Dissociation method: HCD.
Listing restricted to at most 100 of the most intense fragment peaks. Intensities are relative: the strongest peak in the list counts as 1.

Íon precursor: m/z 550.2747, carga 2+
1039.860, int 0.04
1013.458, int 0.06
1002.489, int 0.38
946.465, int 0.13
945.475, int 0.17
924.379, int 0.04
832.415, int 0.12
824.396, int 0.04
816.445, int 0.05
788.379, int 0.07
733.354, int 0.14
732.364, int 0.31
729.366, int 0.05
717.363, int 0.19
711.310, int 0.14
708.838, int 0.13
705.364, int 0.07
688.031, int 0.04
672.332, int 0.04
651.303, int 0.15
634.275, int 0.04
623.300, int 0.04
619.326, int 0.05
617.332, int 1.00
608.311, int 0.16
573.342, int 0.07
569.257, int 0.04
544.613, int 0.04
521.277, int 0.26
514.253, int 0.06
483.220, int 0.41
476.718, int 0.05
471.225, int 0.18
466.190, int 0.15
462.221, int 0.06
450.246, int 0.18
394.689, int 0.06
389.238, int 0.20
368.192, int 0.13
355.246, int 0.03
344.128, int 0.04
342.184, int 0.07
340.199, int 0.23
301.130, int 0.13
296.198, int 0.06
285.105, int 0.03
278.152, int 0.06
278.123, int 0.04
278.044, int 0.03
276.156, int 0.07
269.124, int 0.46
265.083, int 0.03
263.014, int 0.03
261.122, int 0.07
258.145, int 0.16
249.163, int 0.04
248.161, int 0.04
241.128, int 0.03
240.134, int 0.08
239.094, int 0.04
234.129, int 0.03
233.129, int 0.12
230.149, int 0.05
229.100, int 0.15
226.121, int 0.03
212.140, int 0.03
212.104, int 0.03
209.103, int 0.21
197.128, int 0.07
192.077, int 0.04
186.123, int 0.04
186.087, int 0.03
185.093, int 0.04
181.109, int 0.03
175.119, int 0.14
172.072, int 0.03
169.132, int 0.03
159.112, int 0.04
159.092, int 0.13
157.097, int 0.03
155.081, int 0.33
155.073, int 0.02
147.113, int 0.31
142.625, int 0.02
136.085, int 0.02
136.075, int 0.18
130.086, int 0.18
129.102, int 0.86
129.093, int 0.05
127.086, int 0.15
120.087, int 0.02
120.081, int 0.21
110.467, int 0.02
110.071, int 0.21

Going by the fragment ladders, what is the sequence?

The precursor has m/z 550.2747 and charge 2+, which gives a neutral mass of 1098.535 Da.

y-ion ladder, read starting at the C-terminus, from H2O plus a proton (19.018):
y1 147.113: +128.095 = K
y2 276.156: +129.043 = E
y3 389.238: +113.082 = L/I
y5 617.332: +228.094 = perhaps D + L/I, or E + V, or M + P, or N + N (order unknown)
y6 732.364: +115.032 = D
y8 945.475: +213.111 = perhaps G + R, or N + V (order unknown)
y9 1002.489: +57.014 = G
From the end of the y ladder to the whole peptide (MH+): 97.05 = P

b ions, from the N-terminus, starting at a proton (1.007):
b2 155.081: +154.074 = perhaps G + P (order unknown)
b3 269.124: +114.043 = N
b4 368.192: +99.068 = V
b5 483.220: +115.028 = D
b7 711.310: +228.090 = perhaps M + P, or N + N (order unknown)
b8 824.396: +113.086 = L/I
Taking water and the last b ion from MH+ leaves 257.14 = perhaps A + W, or E + K, or R + T (order unknown)

These steps get as far as PGNVD[gap 228.090]LEK, leaving the gaps open. I and L are not distinguished.

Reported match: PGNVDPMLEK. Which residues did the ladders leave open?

- PM: calculated 228.093, observed 228.090
Calculated mass 1098.538 Da; observed 1098.535 Da.

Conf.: almost certain, 99%
Fragment annotation: y1 at 147.113, y2 at 276.156, y3 at 389.238, y5 at 617.332, y6 at 732.364, y8 at 945.475, y9 at 1002.489, b2 at 155.081, b3 at 269.124, b4 at 368.192, b5 at 483.220, b7 at 711.310, b8 at 824.396, y1-H2O at 129.102, y1-NH3 at 130.086, y2-H2O at 258.145, b5-NH3 at 466.190, a2 at 127.086, a3 at 241.128, a4 at 340.199, GN internal at 172.072, PM internal at 229.100, PML internal at 342.184, DPM internal at 344.128, PMLE internal at 471.225